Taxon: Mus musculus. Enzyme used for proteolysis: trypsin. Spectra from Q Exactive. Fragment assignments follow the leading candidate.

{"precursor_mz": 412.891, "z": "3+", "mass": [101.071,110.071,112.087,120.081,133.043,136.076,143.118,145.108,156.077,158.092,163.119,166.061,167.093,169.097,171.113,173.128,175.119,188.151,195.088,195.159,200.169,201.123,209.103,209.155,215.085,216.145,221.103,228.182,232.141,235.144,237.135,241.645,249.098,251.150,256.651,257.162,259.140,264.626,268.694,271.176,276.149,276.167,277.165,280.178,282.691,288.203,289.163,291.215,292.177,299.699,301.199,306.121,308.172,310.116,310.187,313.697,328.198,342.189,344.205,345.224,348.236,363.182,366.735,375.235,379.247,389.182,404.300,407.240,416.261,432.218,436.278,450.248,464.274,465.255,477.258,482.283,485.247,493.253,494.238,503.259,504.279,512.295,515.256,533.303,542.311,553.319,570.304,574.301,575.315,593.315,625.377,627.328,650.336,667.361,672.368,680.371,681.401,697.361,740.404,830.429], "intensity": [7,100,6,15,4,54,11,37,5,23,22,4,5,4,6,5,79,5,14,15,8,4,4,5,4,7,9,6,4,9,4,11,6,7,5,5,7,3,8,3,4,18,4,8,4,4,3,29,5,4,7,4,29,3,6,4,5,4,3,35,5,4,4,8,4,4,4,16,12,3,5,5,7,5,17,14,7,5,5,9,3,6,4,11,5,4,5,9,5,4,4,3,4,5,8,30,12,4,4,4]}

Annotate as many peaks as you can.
[(101.071, "imm(Q)"), (110.071, "imm(H)"), (112.087, "imm(R-NH3)"), (136.076, "imm(Y)"), (143.118, "int. GI-CO"), (145.108, "tag ion"), (158.092, "y1-NH3"), (167.093, "int. HG-CO"), (171.113, "int. GI"), (175.119, "y1"), (195.088, "int. HG"), (241.645, "y4++"), (271.176, "y2-NH3"), (280.178, "a1"), (288.203, "y2"), (308.172, "b1"), (328.198, "y3-NH3"), (345.224, "y3"), (379.247, "a2"), (407.240, "b2"), (464.274, "y4-H2O"), (465.255, "y8++"), (482.283, "y4"), (542.311, "a3"), (570.304, "b3"), (593.315, "y5-NH3"), (627.328, "b4"), (650.336, "y6-NH3"), (667.361, "y6"), (830.429, "y7")]

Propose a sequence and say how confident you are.
(+144.10)-YVYGQHGIR [99%]